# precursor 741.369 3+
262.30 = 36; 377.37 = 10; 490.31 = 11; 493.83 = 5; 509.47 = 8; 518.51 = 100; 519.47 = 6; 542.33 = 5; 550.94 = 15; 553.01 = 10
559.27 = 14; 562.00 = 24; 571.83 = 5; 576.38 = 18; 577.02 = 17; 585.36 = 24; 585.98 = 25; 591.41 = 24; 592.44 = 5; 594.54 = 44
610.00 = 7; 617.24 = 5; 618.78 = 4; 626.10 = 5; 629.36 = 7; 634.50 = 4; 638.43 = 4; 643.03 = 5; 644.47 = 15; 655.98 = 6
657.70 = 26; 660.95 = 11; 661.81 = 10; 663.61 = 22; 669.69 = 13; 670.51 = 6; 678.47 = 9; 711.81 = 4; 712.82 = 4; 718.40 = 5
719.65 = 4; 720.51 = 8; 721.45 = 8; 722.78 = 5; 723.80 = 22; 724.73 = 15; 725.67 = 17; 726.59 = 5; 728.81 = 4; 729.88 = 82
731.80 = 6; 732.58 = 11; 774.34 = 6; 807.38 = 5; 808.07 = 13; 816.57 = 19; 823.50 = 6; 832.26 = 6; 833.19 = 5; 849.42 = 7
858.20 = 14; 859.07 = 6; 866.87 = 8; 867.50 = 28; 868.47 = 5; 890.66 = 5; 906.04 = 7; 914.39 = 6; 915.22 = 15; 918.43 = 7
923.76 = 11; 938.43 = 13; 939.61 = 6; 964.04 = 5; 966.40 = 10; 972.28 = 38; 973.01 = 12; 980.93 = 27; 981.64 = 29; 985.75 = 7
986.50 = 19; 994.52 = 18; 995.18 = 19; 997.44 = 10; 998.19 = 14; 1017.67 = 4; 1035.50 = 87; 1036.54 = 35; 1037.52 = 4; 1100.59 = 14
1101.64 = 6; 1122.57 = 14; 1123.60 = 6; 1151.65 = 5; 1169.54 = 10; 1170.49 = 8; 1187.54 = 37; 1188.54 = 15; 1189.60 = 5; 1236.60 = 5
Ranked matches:
1) AYGPGLKGGNANSPAEFTIDSR [0.99]
Elemental formula: C96H148N28O33; Calculated mass: 2221.0764 Da; Explained intensity: 56%; Neutral mass: 2221.085 Da
Labelled peaks: y2 at 262.30, y3 at 377.37, y4 at 490.31, b11²⁺ at 493.83, y9²⁺ at 518.51, b12²⁺ at 550.94, b6 at 559.27, y10²⁺ at 562.00, b13-H2O²⁺ at 585.36, y5 at 591.41, y5+i at 592.44, b13²⁺ at 594.54, y11²⁺ at 618.78, b14²⁺ at 643.03, y19³⁺ at 644.47, y20³⁺ at 663.61, b15²⁺ at 678.47, b17²⁺ at 816.57, y7-H2O at 849.42, b18²⁺ at 866.87, y7 at 867.50, y7+i at 868.47, b19²⁺ at 923.76, y8 at 938.43, y8+i at 939.61, y19²⁺ at 966.40, b20-H2O²⁺ at 972.28, b20²⁺ at 980.93, b11 at 986.50, y20²⁺ at 994.52, y9 at 1035.50, y9+i at 1036.54, b12 at 1100.59, b12+i at 1101.64, y10 at 1122.57, y10+i at 1123.60, b13 at 1187.54, b13+i at 1188.54, y11 at 1236.60

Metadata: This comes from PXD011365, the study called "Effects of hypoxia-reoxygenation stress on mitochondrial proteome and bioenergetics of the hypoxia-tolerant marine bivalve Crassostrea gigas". Sample species: Magallana gigas. For digestion, trypsin was used. Fragmentation technique: CID. Fragment m/z values are accurate only to about 0.5.